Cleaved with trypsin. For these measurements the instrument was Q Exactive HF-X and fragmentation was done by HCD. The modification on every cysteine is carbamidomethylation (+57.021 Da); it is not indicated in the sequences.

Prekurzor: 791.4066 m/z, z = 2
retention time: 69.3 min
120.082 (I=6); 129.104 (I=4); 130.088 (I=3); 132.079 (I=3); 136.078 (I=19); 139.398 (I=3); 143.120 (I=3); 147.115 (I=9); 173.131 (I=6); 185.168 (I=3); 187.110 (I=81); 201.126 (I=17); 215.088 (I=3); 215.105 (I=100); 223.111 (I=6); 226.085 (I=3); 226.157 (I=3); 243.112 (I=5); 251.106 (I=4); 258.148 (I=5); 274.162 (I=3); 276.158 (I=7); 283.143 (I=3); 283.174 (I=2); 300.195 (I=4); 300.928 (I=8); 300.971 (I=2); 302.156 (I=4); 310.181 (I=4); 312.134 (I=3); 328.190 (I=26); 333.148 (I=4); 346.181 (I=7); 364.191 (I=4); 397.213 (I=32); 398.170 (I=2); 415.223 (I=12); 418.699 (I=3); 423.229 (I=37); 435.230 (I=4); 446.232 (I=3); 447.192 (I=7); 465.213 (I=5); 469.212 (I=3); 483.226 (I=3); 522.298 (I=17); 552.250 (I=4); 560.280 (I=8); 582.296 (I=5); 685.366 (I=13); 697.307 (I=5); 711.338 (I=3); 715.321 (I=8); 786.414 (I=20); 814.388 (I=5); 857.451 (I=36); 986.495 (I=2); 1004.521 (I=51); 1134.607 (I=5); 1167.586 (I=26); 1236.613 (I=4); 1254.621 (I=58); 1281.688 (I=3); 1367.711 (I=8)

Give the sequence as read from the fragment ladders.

The precursor at m/z 791.4066 with charge 2+ has a neutral mass of 1580.799 Da.

y-ion series, C-terminus onward, starting at 19.018 (water plus a proton):
y1 147.115: +128.097 = K
y2 276.158: +129.043 = E
y3 423.229: +147.071 = F
y4 522.298: +99.069 = V
y5 685.366: +163.068 = Y
y6 786.414: +101.048 = T
y7 857.451: +71.037 = A
y8 1004.521: +147.070 = F
y9 1167.586: +163.065 = Y
y10 1254.621: +87.035 = S
y11 1367.711: +113.090 = L/I
Last y ion to MH+: 214.09 = a gap, perhaps D + V

b ladder, starting at 1.007 for a proton, read from the N-terminus:
b2 215.105: +214.098 = a gap, perhaps D + V
b3 328.190: +113.085 = L/I
b4 415.223: +87.033 = S

That gives (214.098 Da)LSYFATYVFEK; these steps do not settle the rest. Any L could be I.

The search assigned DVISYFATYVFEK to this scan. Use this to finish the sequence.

DV accounts for the 214.098 gap (calc. 214.095).
The peptide's calculated mass is 1580.776 Da.

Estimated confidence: 99%
Identified fragments:
120.08: F immonium
129.10: y(1)-H2O
130.09: y(1)-NH3
136.08: Y immonium
147.12: y(1)
173.13: int IS-CO
187.11: a(2)
201.13: int IS
215.11: b(2)
223.11: int SY-CO
251.11: int SY
258.15: y(2)-H2O
276.16: y(2)
300.20: a(3)
310.18: b(3)-H2O
328.19: b(3)
346.18: int ISY-H2O
364.19: int ISY
397.21: b(4)-H2O
415.22: b(4)
423.23: y(3)
435.23: int ATYV
469.21: int SYFA
522.30: y(4)
560.28: b(5)-H2O
685.37: y(5)
786.41: y(6)
857.45: y(7)
1004.52: y(8)
1167.59: y(9)
1236.61: y(10)-H2O
1254.62: y(10)
1367.71: y(11)